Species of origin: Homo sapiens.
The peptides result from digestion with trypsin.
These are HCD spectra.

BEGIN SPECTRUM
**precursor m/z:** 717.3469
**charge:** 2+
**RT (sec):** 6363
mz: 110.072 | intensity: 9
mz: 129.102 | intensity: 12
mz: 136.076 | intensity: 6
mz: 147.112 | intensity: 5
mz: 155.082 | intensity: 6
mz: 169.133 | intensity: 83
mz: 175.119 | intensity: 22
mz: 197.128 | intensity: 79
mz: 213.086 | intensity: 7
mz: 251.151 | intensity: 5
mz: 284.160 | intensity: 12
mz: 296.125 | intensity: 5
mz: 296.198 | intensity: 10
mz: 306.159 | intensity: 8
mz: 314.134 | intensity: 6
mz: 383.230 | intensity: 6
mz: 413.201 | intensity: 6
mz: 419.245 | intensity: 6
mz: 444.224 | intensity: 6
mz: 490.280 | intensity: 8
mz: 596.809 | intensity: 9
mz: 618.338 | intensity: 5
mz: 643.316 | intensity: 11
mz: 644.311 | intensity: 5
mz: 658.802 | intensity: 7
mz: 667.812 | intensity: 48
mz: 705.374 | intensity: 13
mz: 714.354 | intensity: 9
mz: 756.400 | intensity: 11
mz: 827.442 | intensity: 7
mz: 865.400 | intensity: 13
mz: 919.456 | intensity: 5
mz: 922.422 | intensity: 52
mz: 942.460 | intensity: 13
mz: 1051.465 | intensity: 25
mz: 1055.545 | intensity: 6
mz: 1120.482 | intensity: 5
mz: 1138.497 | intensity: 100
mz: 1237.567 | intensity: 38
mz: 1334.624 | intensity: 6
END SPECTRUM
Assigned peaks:
ion	m/z
y10	1138.497
a2	169.133
b2	197.128
y8	922.422
y12++	667.812
y11	1237.567
y9	1051.465
y1	175.119
y6	705.374
y7	865.400
internal PVS	284.160
b3	296.198
y2	306.159
y4	490.280
y12-H2O++	658.802
b4	383.230
y12	1334.624
internal QALM	444.224
internal PVSE	413.201
y3	419.245
y5	618.338
y10-H2O	1120.482
Proposed peptide: VPVSEGC[Carbamidomethyl]SQALMR
Estimated confidence: confident, 99%
Mods: carbamidomethylation on C7; Intensity explained: 80%; Cleavages seen: 12 of 12; Source protein: Glypican-2 (GPC2, Q8N158); Position in protein: 244-256; Protein's organism: Homo sapiens; Stretches of unproven order: none